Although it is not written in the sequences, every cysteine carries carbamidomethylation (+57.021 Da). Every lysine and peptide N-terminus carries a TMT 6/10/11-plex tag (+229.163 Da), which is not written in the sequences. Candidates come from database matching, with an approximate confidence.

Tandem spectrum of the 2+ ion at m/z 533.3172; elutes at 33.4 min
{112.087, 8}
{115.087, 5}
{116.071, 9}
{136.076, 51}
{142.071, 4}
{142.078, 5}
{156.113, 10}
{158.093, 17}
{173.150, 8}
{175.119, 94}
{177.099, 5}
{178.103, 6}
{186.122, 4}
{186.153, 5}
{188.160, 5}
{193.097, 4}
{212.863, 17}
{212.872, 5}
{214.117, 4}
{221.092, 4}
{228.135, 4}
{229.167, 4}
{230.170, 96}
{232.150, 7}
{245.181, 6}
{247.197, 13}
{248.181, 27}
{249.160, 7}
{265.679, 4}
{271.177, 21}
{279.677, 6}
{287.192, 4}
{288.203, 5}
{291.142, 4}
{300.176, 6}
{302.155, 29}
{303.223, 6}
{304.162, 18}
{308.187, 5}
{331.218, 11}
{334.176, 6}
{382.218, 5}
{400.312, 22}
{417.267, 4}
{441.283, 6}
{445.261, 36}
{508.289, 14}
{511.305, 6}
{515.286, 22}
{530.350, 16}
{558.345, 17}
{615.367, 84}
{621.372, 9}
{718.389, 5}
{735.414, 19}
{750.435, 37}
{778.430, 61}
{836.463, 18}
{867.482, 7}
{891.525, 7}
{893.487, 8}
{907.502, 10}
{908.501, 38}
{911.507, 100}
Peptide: TNIGYIR - 0.99
Monoisotopic mass: 1064.6181 Da
Precursor mass error: +1.6 ppm
Explained intensity: 57%
Protein: ATP synthase subunit beta (atpD, Q31KS4)
Species: Synechococcus elongatus
Neutral mass: 1064.620 Da
Peak labels:
{112.087, 8} (R-NH3 immonium)
{115.087, 5} (none)
{116.071, 9} (none)
{136.076, 51} (Y immonium)
{142.071, 4} (none)
{142.078, 5} (none)
{156.113, 10} (none)
{158.093, 17} (y1-NH3+)
{173.150, 8} (none)
{175.119, 94} (y1+)
{177.099, 5} (none)
{178.103, 6} (none)
{186.122, 4} (none)
{186.153, 5} (none)
{188.160, 5} (none)
{193.097, 4} (GY-CO internal)
{212.863, 17} (none)
{212.872, 5} (none)
{214.117, 4} (none)
{221.092, 4} (GY internal)
{228.135, 4} (NI internal)
{229.167, 4} (none)
{230.170, 96} (tag ion)
{232.150, 7} (none)
{245.181, 6} (none)
{247.197, 13} (none)
{248.181, 27} (none)
{249.160, 7} (none)
{265.679, 4} (none)
{271.177, 21} (y2-NH3+)
{279.677, 6} (none)
{287.192, 4} (none)
{288.203, 5} (y2+)
{291.142, 4} (none)
{300.176, 6} (none)
{302.155, 29} (none)
{303.223, 6} (a1+)
{304.162, 18} (none)
{308.187, 5} (none)
{331.218, 11} (b1+)
{334.176, 6} (IGY internal)
{382.218, 5} (none)
{400.312, 22} (none)
{417.267, 4} (a2+)
{441.283, 6} (none)
{445.261, 36} (b2+)
{508.289, 14} (y4+)
{511.305, 6} (none)
{515.286, 22} (none)
{530.350, 16} (a3+)
{558.345, 17} (b3+)
{615.367, 84} (b4+)
{621.372, 9} (y5+)
{718.389, 5} (y6-NH3+)
{735.414, 19} (y6+)
{750.435, 37} (a5+)
{778.430, 61} (b5+)
{836.463, 18} (none)
{867.482, 7} (none)
{891.525, 7} (none)
{893.487, 8} (none)
{907.502, 10} (none)
{908.501, 38} (none)
{911.507, 100} (none)

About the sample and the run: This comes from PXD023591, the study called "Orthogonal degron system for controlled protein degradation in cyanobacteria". The specimen is from Synechococcus elongatus PCC 7942 = FACHB-805. Conditions of this sample: strain: PCC 7942; method: TMT labelling, nanoLC-MS/MS Q Exactive HF-X, HCD DDA; mixed conditions: uninduced, 2 h induced, 4 h induced degron system (3 replicates each). The peptides come from proteins digested with trypsin.